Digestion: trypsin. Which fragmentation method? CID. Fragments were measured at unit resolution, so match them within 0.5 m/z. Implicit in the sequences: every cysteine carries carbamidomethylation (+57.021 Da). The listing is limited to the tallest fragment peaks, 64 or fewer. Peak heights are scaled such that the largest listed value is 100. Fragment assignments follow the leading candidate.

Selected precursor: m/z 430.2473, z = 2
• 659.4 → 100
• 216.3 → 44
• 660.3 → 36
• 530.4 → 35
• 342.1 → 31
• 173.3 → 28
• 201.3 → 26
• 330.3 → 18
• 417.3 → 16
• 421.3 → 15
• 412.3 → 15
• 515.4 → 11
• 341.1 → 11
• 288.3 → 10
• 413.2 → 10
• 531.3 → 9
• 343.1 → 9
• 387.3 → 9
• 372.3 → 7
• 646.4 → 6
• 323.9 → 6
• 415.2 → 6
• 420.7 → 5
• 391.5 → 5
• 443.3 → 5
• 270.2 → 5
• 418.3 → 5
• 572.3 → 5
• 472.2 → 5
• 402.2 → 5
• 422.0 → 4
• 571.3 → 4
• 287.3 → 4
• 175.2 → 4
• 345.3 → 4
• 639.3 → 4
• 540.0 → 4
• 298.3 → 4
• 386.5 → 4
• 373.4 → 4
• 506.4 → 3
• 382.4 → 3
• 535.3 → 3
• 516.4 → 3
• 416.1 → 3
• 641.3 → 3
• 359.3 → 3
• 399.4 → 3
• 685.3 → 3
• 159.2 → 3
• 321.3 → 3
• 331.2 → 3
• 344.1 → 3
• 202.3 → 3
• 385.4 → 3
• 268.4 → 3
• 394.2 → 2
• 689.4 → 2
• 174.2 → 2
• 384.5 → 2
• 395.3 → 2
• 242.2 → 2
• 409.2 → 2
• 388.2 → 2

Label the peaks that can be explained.
y1 = 175.2, y2 = 288.3, y3 = 417.3, y4 = 530.4, y5 = 659.4, b2 = 201.3, b3 = 330.3, b4 = 443.3, b5 = 572.3, b6 = 685.3, y2-H2O = 270.2, a2 = 173.3, prec-H2O(2+) = 421.3, y3 iso1 = 418.3, y4 iso1 = 531.3, y5 iso1 = 660.3

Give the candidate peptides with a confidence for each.
SLELEIR
Confidence in the match: confident

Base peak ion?
m/z 659.4 represents y5, namely the last 5 residues (ELEIR), charge 1+.

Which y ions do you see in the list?
y1, y2, y3, y4 and y5.

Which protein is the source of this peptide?
Exoribonuclease phosphorolytic domain-containing protein (CHLRE_14g624500v5, A0A2K3CY88), residues 88 to 94.

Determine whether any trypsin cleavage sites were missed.
No missed sites.